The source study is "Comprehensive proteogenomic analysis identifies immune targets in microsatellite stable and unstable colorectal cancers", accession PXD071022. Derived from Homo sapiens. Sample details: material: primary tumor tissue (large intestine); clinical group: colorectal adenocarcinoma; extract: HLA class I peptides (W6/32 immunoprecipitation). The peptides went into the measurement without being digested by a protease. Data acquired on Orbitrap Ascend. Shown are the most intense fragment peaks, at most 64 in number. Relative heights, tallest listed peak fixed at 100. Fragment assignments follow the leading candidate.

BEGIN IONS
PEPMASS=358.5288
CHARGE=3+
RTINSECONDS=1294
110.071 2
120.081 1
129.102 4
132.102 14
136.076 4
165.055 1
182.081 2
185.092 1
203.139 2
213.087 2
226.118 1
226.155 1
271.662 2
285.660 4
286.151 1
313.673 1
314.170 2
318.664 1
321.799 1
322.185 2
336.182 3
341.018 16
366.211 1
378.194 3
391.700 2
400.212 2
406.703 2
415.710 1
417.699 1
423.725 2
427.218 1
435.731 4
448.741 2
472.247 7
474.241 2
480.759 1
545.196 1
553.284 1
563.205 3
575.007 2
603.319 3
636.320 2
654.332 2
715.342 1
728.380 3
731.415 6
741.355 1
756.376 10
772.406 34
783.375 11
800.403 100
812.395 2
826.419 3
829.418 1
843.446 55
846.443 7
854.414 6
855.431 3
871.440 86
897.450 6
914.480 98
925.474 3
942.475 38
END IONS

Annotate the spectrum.
132.102 is y1 | 203.139 is y2 | 285.660 is b4^2+ | 286.151 is int. RE | 336.182 is b5^2+ | 391.700 is b6-H2O^2+ | 427.218 is b7-H2O^2+ | 553.284 is b4-NH3 | 654.332 is b5-NH3 | 772.406 is a6 | 783.375 is b6-NH3 | 800.403 is b6 | 843.446 is a7 | 854.414 is b7-NH3 | 871.440 is b7 | 914.480 is a8 | 942.475 is b8

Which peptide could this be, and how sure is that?
RQRETEAAL - 0.99

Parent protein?
Glucose-induced degradation protein 8 homolog (GID8, Q9NWU2), residues 114 to 122.

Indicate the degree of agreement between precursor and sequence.
Using the theoretical m/z of 358.5281, one obtains an error of +1.9 ppm.

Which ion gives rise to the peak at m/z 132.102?
The ion observed at m/z 132.102 is y1. It represents the last residue (L), charge 1+.

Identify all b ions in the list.
b4, b5, b6, b7 and b8.